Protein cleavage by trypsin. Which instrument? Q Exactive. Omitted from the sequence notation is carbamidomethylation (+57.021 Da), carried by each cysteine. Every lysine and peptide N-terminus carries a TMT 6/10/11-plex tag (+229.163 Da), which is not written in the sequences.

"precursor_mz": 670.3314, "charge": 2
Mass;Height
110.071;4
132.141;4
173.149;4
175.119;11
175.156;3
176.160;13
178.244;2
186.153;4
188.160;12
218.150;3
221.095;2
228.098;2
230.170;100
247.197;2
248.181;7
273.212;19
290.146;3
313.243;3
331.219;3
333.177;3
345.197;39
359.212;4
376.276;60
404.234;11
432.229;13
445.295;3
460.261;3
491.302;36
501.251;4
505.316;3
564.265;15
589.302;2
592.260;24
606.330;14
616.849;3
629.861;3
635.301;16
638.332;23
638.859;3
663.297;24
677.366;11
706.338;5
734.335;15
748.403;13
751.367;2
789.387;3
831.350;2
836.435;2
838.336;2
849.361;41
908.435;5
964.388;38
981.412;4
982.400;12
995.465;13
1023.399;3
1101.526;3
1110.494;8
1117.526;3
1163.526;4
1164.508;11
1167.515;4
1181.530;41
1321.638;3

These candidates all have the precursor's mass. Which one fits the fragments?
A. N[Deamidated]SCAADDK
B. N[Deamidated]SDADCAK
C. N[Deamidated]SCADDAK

The answer is A. Ion matches (b and y): 14 for A, 6 for B and 10 for C.

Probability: 0.99
Annotated peaks: 230.170 tag ion, 345.197 b1, 376.276 y1, 404.234 a2, 432.229 b2, 491.302 y2, 564.265 a3, 589.302 y3-NH3, 592.260 b3, 606.330 y3, 635.301 a4, 663.297 b4, 677.366 y4, 706.338 a5, 734.335 b5, 748.403 y5, 831.350 b6-H2O, 849.361 b6, 908.435 y6, 964.388 b7, 995.465 y7